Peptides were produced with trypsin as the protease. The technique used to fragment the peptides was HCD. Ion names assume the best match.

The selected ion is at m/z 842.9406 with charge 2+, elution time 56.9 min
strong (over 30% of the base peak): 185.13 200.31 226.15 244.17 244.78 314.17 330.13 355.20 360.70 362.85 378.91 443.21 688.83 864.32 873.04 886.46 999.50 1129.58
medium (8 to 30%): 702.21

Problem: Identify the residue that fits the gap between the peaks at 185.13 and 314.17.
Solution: Gap 129.04: glutamate (E), residue mass 129.04.

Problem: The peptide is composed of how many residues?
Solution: Number of residues: 15.

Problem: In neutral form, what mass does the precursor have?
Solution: With 1.00728 as the proton mass, (m/z − 1.00728) × 2 = 1683.867 Da.

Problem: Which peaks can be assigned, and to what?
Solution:
244.17  y2 +PK
886.46  y8
1129.58  y10 +DK
185.13  b2 +LA
314.17  b3 +E
443.21  b4 +E
999.50  b9
226.15  y2-H2O
355.20  y3-NH3
330.13  internal-AEE

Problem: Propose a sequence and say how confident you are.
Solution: LAEEIDKAEKADQPK, probability 99%